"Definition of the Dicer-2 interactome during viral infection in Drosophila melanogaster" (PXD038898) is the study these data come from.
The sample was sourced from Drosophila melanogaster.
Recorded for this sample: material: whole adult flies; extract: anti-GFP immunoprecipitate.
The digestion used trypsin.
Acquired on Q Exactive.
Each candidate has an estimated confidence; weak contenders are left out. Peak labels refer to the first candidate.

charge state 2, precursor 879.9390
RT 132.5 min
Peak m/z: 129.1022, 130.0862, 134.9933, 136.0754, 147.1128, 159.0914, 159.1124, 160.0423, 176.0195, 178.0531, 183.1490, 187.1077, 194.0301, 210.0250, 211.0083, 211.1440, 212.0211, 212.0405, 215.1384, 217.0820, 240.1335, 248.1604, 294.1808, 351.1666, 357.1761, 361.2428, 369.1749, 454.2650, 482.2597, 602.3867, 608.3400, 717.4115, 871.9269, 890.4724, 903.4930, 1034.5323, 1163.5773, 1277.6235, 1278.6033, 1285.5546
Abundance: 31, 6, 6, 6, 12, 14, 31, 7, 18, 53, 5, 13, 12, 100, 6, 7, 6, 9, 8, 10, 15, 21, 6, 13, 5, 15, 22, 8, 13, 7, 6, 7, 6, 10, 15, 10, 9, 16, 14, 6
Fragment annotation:
129.1022 → y1-H2O
130.0862 → y1-NH3
147.1128 → y1
159.0914 → imm W
240.1335 → b2
248.1604 → y2
351.1666 → b3-H2O
357.1761 → EIN internal
361.2428 → y3
369.1749 → b3
454.2650 → a4
482.2597 → b4
602.3867 → y5
717.4115 → y6
903.4930 → y7
1034.5323 → y8
1163.5773 → y9
1277.6235 → y10
1285.5546 → b10
Peptide: (-17.03)-QKEINEMWDQIITK
Chance of being right: 99%
Also possible: none in contention
PTMs: cyclisation to pyroglutamate on the N-terminus
Elemental formula: C78H123N19O25S
Monoisotopic mass: 1757.8658 Da
Error: -1.3 ppm
Bonds covered: 12 of 13
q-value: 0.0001
From protein: Spectrin alpha chain (alpha-Spec, P13395)
Observed mass: 1757.863 Da